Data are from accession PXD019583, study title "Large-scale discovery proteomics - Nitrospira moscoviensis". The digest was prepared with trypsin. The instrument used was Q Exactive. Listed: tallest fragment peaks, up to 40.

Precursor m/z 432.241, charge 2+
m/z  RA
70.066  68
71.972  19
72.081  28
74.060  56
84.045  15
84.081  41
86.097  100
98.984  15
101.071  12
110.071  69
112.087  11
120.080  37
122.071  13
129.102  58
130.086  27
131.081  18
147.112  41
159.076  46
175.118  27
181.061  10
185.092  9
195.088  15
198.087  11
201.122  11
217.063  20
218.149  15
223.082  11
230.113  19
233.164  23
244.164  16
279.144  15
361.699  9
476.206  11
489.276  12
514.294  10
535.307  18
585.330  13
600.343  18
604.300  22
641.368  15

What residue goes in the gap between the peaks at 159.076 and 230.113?
The gap amounts to 71.037; the matching residue is alanine (A) at residue mass 71.037.

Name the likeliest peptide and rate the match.
  TGAVTSSLK [90%]

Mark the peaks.
86.097 -> immonium L/I, 129.102 -> y1-H2O, 74.060 -> a1, 159.076 -> b2, 84.081 -> immonium K-NH3, 147.112 -> y1, 72.081 -> immonium V, 130.086 -> y1-NH3, 230.113 -> b3, 535.307 -> y5, 131.081 -> a2

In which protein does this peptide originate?
HU, DNA-binding transcriptional regulator, beta subunit (hupB, A0A0K2G735), residues 29 to 37.

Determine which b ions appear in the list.
b2 and b3.